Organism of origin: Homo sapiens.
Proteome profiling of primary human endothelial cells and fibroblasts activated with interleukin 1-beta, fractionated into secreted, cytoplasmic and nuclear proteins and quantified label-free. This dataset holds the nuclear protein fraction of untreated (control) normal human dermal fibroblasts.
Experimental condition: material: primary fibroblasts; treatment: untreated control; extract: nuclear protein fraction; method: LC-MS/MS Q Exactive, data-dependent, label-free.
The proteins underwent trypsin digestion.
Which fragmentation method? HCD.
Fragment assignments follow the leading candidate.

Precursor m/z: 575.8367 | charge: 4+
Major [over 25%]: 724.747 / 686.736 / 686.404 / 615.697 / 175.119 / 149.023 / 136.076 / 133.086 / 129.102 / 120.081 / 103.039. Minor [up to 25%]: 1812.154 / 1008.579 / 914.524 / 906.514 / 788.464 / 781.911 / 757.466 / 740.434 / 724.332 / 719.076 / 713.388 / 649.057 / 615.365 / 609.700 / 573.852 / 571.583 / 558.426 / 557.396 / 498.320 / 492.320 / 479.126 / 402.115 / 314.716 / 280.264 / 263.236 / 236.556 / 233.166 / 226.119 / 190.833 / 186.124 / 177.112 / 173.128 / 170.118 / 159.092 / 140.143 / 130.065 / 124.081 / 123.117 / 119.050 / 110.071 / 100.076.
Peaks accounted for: y1 +R 175.119, y5++ 314.716, y6 +E 757.466, y8++ +LL 492.320, y9++ +Y 573.852, y14+++ 615.365, y16+++ +NV 686.404, y17+++ +D 724.747, y6-NH3 740.434, b2-H2O 226.119, parent-NH3++++ 571.583, immonium Y 136.076, immonium W 159.092, y14+++ 13C 615.697, y16+++ 13C 686.736
Rank 1: KDNVIRLWEYLLELLRAR - 0.90
Modified residues: none | Elemental formula: C106H174N30O27 | Mass error: +0.5 ppm | Explained intensity: 45% | Bond coverage: 8 of 17 | From protein: Spectrin beta chain, non-erythrocytic 1 (SPTBN1, Q01082) | Protein's organism: Homo sapiens